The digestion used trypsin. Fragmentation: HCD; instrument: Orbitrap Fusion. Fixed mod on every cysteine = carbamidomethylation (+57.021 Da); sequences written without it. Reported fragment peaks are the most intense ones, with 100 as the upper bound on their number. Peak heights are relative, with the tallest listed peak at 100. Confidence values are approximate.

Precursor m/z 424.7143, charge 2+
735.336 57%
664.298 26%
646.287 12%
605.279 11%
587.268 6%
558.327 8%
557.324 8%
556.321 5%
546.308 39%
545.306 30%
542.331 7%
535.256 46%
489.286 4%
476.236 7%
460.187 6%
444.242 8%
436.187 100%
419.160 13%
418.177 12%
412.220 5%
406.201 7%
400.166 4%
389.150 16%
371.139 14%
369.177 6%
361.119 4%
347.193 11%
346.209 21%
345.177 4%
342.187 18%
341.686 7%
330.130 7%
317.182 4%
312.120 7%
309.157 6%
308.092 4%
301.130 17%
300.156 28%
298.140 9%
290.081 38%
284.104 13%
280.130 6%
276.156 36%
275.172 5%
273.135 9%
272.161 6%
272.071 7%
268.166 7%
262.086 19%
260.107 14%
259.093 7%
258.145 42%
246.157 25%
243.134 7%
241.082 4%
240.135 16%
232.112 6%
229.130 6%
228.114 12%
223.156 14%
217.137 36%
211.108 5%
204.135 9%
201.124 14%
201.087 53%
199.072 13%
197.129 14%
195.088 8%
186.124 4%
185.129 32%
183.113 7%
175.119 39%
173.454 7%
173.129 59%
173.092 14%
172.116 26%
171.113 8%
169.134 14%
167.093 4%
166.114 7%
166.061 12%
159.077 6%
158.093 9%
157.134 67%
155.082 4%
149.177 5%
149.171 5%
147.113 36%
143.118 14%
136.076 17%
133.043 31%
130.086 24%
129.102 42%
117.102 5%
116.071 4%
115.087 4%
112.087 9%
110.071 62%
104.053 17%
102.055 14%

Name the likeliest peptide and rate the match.
IAEVCEK
Confidence: 99%
Runners-up: -

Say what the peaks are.
m/z 102.055: immonium E
m/z 129.102: y_1-H2O
m/z 130.086: y_1-NH3
m/z 133.043: immonium C(cam)
m/z 147.113: y_1
m/z 157.134: a_2
m/z 185.129: b_2
m/z 258.145: y_2-H2O
m/z 276.156: y_2
m/z 300.156: int. AEV
m/z 371.139: int. EVC-H2O
m/z 389.150: int. EVC
m/z 418.177: y_3-H2O
m/z 419.160: y_3-NH3
m/z 436.187: y_3
m/z 460.187: int. AEVC
m/z 535.256: y_4
m/z 646.287: y_5-H2O
m/z 664.298: y_5
m/z 735.336: y_6

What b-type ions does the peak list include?
b2.

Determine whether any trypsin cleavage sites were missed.
There are none.